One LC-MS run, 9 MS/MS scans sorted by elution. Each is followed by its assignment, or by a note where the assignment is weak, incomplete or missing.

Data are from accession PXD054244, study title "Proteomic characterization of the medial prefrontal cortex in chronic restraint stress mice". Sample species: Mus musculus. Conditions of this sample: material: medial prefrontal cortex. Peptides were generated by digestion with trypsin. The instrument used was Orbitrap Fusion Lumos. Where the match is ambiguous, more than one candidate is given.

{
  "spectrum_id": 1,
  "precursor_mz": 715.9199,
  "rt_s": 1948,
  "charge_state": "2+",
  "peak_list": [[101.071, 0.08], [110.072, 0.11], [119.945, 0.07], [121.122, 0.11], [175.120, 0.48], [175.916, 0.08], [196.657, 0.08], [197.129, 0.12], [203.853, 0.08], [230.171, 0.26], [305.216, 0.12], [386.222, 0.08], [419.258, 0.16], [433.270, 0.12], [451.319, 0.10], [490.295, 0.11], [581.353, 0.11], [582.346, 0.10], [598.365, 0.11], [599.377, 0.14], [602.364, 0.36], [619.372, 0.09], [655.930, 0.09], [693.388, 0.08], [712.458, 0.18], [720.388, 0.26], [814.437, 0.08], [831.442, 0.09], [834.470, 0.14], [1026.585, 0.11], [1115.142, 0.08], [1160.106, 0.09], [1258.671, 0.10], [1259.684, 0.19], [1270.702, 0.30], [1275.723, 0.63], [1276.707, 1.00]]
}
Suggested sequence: unidentified

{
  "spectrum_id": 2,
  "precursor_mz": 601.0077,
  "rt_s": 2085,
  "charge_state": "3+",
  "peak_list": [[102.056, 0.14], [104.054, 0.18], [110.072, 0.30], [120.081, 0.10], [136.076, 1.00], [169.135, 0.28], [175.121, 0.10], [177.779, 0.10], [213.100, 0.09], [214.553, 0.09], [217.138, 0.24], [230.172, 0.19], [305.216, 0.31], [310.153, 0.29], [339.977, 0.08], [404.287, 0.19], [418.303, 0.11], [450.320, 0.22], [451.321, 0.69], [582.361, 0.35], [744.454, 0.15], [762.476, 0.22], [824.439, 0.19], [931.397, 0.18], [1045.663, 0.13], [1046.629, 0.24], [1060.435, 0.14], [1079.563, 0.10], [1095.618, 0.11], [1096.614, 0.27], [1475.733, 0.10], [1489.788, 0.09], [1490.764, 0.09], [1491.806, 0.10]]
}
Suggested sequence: unknown

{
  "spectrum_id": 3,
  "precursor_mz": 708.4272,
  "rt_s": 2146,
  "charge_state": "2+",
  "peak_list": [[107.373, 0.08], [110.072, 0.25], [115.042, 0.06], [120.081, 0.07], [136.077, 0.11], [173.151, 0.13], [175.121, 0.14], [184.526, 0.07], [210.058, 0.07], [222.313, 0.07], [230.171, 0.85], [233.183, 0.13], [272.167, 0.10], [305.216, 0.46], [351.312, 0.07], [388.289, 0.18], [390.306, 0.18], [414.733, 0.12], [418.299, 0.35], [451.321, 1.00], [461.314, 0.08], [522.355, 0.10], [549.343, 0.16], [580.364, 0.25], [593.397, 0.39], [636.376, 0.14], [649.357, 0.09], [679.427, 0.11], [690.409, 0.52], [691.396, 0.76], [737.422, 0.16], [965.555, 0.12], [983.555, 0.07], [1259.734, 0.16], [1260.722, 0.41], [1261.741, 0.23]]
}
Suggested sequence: [TMTpro]-LMSTVEK[TMTpro] 85%
Intensity explained: 34%; Bonds covered: 6 of 6
Labelled peaks: whole tag (305.216); a1 (390.306); b1 (418.299); y1 (451.321); b2 (549.343); y2 (580.364); b3 (636.376); y3 (679.427); b4 (737.422)

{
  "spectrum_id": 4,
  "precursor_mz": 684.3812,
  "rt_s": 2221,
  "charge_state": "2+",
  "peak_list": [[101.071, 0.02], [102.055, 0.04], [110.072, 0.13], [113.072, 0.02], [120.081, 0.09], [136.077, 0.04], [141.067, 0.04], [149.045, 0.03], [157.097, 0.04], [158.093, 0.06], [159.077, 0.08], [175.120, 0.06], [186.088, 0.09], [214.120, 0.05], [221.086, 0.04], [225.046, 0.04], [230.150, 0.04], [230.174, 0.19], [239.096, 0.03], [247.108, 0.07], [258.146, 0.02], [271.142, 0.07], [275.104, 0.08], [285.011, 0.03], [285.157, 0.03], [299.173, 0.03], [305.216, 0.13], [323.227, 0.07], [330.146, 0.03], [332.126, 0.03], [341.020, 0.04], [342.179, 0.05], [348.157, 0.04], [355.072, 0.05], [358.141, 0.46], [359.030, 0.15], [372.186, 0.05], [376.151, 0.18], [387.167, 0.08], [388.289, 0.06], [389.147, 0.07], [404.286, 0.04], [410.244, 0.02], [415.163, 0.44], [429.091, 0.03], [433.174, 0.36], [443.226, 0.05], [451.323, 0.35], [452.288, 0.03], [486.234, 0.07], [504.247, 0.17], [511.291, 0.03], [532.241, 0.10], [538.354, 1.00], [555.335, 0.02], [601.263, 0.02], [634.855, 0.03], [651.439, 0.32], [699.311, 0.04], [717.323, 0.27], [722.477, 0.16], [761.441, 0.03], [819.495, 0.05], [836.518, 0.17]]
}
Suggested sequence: no reliable match

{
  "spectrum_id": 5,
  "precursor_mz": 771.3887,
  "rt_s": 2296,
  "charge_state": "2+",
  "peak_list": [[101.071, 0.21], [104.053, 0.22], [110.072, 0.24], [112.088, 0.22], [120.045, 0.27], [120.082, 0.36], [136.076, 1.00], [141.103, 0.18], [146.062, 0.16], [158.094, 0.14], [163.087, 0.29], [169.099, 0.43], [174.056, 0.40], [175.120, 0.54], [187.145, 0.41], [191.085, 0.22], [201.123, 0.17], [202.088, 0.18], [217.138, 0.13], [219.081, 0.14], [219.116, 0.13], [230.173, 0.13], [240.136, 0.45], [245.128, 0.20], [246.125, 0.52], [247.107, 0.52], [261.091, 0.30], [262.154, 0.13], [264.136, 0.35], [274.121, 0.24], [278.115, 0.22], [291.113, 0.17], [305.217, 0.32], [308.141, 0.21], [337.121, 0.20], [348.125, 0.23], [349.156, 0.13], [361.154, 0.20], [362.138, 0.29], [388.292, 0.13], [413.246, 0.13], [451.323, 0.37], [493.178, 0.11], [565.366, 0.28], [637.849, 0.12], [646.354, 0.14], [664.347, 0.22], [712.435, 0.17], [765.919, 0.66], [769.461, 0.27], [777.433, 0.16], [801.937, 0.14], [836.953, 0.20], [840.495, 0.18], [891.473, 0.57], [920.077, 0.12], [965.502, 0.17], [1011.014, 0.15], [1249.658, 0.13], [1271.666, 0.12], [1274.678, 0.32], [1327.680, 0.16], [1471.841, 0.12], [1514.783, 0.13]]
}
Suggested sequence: unknown

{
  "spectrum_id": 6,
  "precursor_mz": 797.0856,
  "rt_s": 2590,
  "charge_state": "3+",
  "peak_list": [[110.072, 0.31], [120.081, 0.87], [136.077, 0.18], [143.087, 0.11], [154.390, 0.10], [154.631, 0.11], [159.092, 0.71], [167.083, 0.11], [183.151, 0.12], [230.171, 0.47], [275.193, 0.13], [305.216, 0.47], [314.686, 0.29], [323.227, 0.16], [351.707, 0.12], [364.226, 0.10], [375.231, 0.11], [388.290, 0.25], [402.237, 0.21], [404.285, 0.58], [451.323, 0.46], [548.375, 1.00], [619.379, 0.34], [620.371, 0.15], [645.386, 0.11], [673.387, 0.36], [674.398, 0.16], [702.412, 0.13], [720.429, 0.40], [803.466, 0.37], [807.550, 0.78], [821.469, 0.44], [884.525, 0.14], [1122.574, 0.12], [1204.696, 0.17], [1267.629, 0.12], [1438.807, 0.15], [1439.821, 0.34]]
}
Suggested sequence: not identified

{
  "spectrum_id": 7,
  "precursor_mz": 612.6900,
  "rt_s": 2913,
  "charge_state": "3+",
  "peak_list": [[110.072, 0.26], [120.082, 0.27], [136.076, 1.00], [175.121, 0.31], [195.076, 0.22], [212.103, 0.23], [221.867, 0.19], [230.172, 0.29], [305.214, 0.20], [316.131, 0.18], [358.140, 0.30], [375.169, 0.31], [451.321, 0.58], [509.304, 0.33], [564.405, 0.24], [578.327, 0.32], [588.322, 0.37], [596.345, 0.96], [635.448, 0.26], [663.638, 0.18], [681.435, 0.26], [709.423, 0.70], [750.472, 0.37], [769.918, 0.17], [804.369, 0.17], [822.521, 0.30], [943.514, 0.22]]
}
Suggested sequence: [TMTpro]-GFSLLANQLYLHR 85%
Intensity explained: 54%; Bonds covered: 6 of 12
Labelled peaks: imm. H (110.072); imm. F (120.082); imm. Y (136.076); y1 (175.121); whole tag (305.214); b2 (509.304); b3-H2O (578.327); y4 (588.322); b3 (596.345); b4 (709.423); y7 (943.514)

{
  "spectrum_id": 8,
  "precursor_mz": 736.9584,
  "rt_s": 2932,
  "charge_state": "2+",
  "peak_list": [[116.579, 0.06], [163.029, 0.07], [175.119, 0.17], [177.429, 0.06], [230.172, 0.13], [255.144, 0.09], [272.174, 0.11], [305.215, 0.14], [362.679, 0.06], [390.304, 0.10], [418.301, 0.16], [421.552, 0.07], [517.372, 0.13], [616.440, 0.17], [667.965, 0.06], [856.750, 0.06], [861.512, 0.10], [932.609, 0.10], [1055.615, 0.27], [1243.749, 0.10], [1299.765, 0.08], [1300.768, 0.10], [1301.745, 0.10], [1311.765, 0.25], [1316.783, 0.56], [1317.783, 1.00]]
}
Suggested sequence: [TMTpro]-IVVMNNLLPR 85%
Intensity explained: 34%; Bonds covered: 6 of 9
Labelled peaks: y1 (175.119); y2-NH3 (255.144); y2 (272.174); whole tag (305.215); a1 (390.304); b1 (418.301); b2 (517.372); b3 (616.440); b5 (861.512); y9 (1055.615)

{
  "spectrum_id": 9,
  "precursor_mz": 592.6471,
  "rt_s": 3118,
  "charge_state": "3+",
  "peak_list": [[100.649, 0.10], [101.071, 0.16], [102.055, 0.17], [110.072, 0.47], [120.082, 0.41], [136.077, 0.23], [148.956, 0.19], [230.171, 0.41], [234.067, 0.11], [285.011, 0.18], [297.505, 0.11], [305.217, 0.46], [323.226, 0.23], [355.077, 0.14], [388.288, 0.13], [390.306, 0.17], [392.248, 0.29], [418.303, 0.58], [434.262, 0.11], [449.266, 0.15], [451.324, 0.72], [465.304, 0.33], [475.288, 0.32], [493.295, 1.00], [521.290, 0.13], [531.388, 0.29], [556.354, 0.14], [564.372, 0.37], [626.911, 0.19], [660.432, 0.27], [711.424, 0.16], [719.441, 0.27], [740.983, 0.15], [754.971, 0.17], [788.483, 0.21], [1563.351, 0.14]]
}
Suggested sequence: no reliable match